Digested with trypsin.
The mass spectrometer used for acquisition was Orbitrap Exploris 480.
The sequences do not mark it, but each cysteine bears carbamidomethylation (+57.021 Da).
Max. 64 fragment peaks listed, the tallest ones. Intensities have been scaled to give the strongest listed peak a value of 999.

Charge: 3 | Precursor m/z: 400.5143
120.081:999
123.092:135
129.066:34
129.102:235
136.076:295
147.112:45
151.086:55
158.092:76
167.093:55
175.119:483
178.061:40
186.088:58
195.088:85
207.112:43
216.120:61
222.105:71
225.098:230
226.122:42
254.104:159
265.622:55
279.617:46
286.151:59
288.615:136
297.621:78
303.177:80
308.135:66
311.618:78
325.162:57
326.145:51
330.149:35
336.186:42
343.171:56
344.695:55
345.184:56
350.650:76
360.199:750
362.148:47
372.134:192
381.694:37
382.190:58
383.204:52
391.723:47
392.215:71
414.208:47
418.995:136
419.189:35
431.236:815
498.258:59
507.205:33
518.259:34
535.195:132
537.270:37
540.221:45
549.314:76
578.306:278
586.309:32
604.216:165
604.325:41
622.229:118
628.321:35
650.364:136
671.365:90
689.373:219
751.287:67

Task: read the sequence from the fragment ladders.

The neutral mass calculated from the precursor m/z 400.5143 and charge 3+ is 1198.521 Da.

Starting from water plus a proton (19.018), the y series reads from the C-terminus:
y1 175.119: +156.101 = R
y2 303.177: +128.058 = Q
y3 360.199: +57.022 = G
y4 431.236: +71.037 = A
y5 578.306: +147.070 = F
Last y ion to whole peptide (MH+): 621.22 = unidentified residues

b ladder (N-terminus first), start = proton (1.007):
b2 225.098: +224.091 = possibly H + S (order not shown)
b3 372.134: +147.036 = M(+15.99)
b4 535.195: +163.061 = Y
b5 622.229: +87.034 = S

So far the sequence reads [gap 224.091]M[+15.9949]YSFAGQR, with masses in place of the unread parts.

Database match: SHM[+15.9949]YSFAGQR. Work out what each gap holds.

SH accounts for the 224.091 gap (calc. 224.091).
Peptide mass: 1198.519 Da (calculated).

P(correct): 99%
Peak identities: 120.081 imm. F, 129.066 internal AG, 136.076 imm. Y, 158.092 y1-NH3, 175.119 y1, 186.088 internal GQ, 216.120 y4 2+, 225.098 b2, 286.151 y2-NH3, 303.177 y2, 308.135 b3-CH4SO, 311.618 b5 2+, 343.171 y3-NH3, 360.199 y3, 372.134 b3, 414.208 y4-NH3, 431.236 y4, 507.205 a4, 535.195 b4, 578.306 y5, 604.216 b5-H2O, 622.229 b5, 751.287 b6-H2O